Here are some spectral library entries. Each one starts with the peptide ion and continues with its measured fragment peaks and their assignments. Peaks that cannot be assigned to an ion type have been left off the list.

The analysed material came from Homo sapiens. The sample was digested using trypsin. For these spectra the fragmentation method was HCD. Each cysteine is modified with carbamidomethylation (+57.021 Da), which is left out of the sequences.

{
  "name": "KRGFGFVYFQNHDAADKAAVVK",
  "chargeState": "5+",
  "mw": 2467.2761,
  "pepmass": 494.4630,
  "mass_to_charge": [101.072, 110.072, 120.081, 129.103, 130.086, 136.076, 147.113, 242.150, 244.167, 246.181, 308.212, 345.249, 347.196, 396.730, 416.287, 436.762, 485.266, 487.324, 491.061, 491.257, 491.457, 491.658, 505.264, 529.286, 546.316, 559.618, 562.805, 619.831, 665.391, 675.372, 676.359, 683.860, 693.384, 757.392, 775.418, 792.451, 838.917],
  "I": [12, 24, 100, 91, 32, 84, 50, 49, 15, 26, 7, 10, 26, 24, 29, 9, 7, 27, 15, 20, 14, 11, 25, 15, 11, 37, 10, 17, 11, 26, 39, 14, 31, 22, 8, 20, 10],
  "assignment": ["Imm-Q", "Imm-H", "Imm-F", "y1-H2O", "y1-NH3", "Imm-Y", "y1", "internal AAV", "y5²⁺", "y2", "y6²⁺", "y3", "b6²⁺", "b7²⁺", "y4", "y9²⁺", "y10-H2O²⁺", "y5", "precursor-NH3⁵⁺", "precursor-NH3⁵⁺ isotope", "precursor-NH3⁵⁺ 2nd isotope", "precursor-NH3⁵⁺ 3rd isotope", "y14³⁺", "b5-NH3", "b5", "y15³⁺", "y11²⁺", "y12²⁺", "a6", "b6-H2O", "b6-NH3", "y13²⁺", "b6", "y14²⁺", "b7-NH3", "b7", "y15²⁺"]
}
Match confidence: confident

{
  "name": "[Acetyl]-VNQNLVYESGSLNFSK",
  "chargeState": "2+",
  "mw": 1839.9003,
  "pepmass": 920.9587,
  "mass_to_charge": [114.091, 228.133, 234.145, 238.118, 239.103, 243.108, 256.129, 349.150, 356.193, 367.161, 381.208, 384.187, 470.234, 480.219, 481.204, 495.254, 498.229, 593.304, 594.290, 608.338, 611.314, 695.376, 752.394, 839.425, 968.462, 1131.530, 1230.599, 1343.676],
  "I": [24, 7, 13, 30, 8, 14, 20, 8, 11, 8, 9, 27, 6, 12, 28, 19, 45, 12, 17, 9, 51, 9, 16, 35, 30, 100, 47, 19],
  "assignment": ["a1", "a2", "y2", "b2-H2O", "b2-NH3", "internal NQ", "b2", "internal NFS", "a3", "b3-NH3", "y3", "b3", "a4", "b4-H2O", "b4-NH3", "y4", "b4", "b5-H2O", "b5-NH3", "y5", "b5", "y6", "y7", "y8", "y9", "y10", "y11", "y12"]
}
Match confidence: confident